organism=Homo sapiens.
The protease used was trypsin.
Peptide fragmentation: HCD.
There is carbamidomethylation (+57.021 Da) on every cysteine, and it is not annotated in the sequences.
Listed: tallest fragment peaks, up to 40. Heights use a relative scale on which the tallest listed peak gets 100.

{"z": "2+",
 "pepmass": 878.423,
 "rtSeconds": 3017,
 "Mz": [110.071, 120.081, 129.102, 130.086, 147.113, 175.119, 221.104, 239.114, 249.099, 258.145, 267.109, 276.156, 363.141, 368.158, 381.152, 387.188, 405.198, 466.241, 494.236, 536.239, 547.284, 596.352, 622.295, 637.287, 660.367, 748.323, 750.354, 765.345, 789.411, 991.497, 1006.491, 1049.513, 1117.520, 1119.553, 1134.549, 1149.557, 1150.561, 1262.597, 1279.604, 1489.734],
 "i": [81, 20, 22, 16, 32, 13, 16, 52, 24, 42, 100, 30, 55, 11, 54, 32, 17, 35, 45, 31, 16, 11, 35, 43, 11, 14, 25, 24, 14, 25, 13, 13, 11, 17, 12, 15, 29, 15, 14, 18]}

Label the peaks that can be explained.
mz,ion
267.109,b2
110.071,imm H
363.141,b3-H2O
381.152,b3
239.114,a2
494.236,b4
637.287,y5
258.145,y2-H2O
622.295,b5
466.241,a4
147.113,y1
387.188,y3-H2O
536.239,y4
276.156,y2
991.497,b8
750.354,b6
249.099,b2-H2O
765.345,y6
129.102,y1-H2O
1489.734,y12
405.198,y3
1119.553,b9
130.086,y1-NH3
1262.597,y10
748.323,y6-NH3
1006.491,y8
1134.549,y9
1117.520,y9-NH3

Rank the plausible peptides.
HENIQQQLQTMEEK (0.99)

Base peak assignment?
The ion at m/z 267.109 is b2, corresponding to the first 2 residues (HE), charge 1+.